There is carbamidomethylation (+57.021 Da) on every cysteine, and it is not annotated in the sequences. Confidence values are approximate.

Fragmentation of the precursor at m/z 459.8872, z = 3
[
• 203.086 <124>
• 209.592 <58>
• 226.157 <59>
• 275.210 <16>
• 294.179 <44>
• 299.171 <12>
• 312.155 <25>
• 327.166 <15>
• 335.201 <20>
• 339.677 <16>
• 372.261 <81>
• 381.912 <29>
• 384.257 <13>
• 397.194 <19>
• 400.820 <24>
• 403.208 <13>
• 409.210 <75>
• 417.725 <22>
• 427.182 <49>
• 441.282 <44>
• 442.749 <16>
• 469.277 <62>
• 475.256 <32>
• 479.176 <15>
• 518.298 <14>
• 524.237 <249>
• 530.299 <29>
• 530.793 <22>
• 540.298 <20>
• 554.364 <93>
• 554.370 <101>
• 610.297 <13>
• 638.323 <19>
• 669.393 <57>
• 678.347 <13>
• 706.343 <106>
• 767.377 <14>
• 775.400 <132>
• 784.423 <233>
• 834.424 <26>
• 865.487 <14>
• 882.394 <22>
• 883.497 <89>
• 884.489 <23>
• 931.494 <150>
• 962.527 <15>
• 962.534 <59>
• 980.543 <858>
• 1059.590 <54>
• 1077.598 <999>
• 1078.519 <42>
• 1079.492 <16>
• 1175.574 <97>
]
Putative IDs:
1) MAPPVDDLS[Phospho]PKK, 0.99
Monoisotopic mass: 1376.6411 Da | Precursor mass error: -1.0 ppm | Intensity explained: 73% | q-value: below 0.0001 | Source protein: PHD finger protein 3 (PHF3, Q92576) | Protein positions: 1125-1136 | Taxon: Homo sapiens
Assignments: 203.086 b2, 226.157 int(PK), 275.210 y2, 312.155 int(PVD), 335.201 y6-H3PO4++, 372.261 y3, 397.194 b4, 409.210 int(PPVD), 427.182 int(PVDD), 441.282 y4-H3PO4, 524.237 int(PPVDD), 554.364 y5-H3PO4, 669.393 y6-H3PO4, 767.377 y6, 784.423 y7-H3PO4, 882.394 y7, 883.497 y8-H3PO4, 980.543 y9-H3PO4, 1077.598 y10-H3PO4, 1078.519 y9, 1175.574 y10

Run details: Sampled organism(s): Homo sapiens. Proteins were proteolysed with trypsin. These spectra were measured on Q Exactive HF-X. Charge deconvolution was applied to those fragments whose charge was readable.